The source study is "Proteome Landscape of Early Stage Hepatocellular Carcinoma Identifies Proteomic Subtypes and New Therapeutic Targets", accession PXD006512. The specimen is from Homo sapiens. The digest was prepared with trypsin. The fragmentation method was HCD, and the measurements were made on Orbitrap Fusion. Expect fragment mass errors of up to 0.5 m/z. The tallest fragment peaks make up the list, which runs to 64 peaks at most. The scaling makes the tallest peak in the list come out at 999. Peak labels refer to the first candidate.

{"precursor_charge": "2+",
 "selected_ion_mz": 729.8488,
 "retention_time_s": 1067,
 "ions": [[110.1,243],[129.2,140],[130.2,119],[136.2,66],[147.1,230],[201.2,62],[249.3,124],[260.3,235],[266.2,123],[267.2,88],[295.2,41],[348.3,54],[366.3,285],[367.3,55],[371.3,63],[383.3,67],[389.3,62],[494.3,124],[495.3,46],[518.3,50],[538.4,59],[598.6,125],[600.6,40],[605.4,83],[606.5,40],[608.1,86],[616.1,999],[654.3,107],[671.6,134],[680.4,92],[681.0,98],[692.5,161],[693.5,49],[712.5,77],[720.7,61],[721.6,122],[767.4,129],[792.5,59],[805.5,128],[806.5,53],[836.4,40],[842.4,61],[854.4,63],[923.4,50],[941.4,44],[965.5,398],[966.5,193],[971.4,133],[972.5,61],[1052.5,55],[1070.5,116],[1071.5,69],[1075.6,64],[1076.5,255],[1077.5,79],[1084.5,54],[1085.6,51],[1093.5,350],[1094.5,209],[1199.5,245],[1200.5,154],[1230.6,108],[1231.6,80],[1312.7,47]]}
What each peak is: 147.1 = y1+, 260.3 = y2+, 389.3 = y3+, 518.3 = y4+, 605.4 = y5+, 692.5 = y6+, 805.5 = y7+, 965.5 = y8+, 1093.5 = y9+, 1230.6 = y10+, 616.1 = y10++, 680.4 = y11++, 366.3 = b3+, 494.3 = b4+, 654.3 = b5+, 767.4 = b6+, 854.4 = b7+, 941.4 = b8+, 1070.5 = b9+, 1199.5 = b10+, 1312.7 = b11+, 129.2 = y1-H2O+, 371.3 = y3-H2O+, 1075.6 = y9-H2O+, 1076.5 = y9-NH3+, 538.4 = y9-H2O++, 671.6 = y11-H2O++, 348.3 = b3-H2O+, 836.4 = b7-H2O+, 923.4 = b8-H2O+, 1052.5 = b9-H2O+, 201.2 = a2+, 110.1 = H immonium, 367.3 = b3+ isotope, 495.3 = b4+ isotope, 606.5 = y5+ isotope, 693.5 = y6+ isotope, 806.5 = y7+ isotope, 966.5 = y8+ isotope, 1071.5 = b9+ isotope, 1077.5 = y9-NH3+ isotope, 1094.5 = y9+ isotope, 1200.5 = b10+ isotope, 1231.6 = y10+ isotope
Possible identities:
- VEHQC(+57.02)LSSEELK - 99%
Mods: carbamidomethylation on C5
Chemical formula: C60H99N17O23S
Precursor error: +0.7 ppm
Protein match: Peroxisomal sarcosine oxidase (PIPOX, Q9P0Z9)
Taxon: Homo sapiens